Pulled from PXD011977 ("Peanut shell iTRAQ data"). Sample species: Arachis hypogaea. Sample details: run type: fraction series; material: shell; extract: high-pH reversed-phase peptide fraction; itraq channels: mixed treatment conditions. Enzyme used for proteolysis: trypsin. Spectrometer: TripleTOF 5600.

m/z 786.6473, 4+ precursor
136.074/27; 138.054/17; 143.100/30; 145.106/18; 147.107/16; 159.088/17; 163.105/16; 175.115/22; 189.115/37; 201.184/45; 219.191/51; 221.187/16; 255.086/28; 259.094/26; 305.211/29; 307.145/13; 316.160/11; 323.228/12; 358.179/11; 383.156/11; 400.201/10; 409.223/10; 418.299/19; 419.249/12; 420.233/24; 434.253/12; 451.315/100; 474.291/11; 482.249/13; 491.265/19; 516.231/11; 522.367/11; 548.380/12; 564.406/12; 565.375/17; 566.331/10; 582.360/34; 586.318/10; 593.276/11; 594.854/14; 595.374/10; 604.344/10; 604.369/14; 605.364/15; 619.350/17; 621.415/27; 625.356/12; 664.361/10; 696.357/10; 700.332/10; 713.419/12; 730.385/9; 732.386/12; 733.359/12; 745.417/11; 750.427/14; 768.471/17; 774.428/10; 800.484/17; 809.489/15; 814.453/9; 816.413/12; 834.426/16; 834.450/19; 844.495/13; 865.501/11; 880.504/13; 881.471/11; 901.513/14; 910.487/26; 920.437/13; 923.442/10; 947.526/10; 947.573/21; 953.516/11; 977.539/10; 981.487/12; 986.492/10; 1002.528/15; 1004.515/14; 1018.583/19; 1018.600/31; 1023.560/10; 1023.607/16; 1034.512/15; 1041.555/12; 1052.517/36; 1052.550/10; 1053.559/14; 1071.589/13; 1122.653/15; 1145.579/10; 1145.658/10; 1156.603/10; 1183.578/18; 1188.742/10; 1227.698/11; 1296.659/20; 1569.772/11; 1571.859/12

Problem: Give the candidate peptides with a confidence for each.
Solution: [iTRAQ8plex]-DAQNTFAMLTTFNEVDMTNLMK[iTRAQ8plex]
Posterior probability: 99%

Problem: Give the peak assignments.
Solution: y1 at 451.315; y2 at 582.360; y4 at 809.489; y6 at 1041.555; y7 at 1156.603; b1 at 420.233; b5 at 834.426; b6 at 981.487; b7 at 1052.517; b8 at 1183.578; b9 at 1296.659; y6-H2O at 1023.560; b5-H2O at 816.413; b7-H2O at 1034.512; intact tag at 305.211

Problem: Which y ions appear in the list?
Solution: y1, y2, y4, y6 and y7.